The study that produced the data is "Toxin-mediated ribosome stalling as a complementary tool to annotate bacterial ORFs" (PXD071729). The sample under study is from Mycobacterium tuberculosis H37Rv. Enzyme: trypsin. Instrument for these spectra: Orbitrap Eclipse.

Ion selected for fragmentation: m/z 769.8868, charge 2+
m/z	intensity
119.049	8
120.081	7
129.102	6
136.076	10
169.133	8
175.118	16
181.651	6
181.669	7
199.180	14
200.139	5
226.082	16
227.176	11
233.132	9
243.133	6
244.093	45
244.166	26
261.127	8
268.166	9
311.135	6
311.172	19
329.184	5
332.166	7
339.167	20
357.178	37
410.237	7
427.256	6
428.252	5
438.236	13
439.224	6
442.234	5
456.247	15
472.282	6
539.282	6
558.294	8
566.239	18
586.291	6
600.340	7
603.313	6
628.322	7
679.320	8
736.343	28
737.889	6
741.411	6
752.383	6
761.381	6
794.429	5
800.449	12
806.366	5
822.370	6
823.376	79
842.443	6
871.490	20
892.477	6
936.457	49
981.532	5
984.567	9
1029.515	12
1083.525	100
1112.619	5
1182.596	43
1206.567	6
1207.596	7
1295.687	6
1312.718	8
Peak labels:
y1 175.118
y5 566.239
y6 679.320
y7 736.343
y8 823.376
y9 936.457
y10 1083.525
y11 1182.596
y12 1295.687
b2 244.093
b3 357.178
b4 456.247
b5 603.313
b2-H2O 226.082
b3-H2O 339.167
b4-H2O 438.236
b4-NH3 439.224
b5-NH3 586.291
b8-H2O 842.443
a3 329.184
a4 428.252
precursor-NH3 2+ 761.381
immonium F 120.081
Top hit: ENIVFISGIGC(+57.02)SSR (99%)
Chemical formula: C65H107N19O22S
Share of listed intensity explained: 61%
Protein's organism: Mycobacterium tuberculosis
Residues the ladder does not order: E1-N2, G10-S13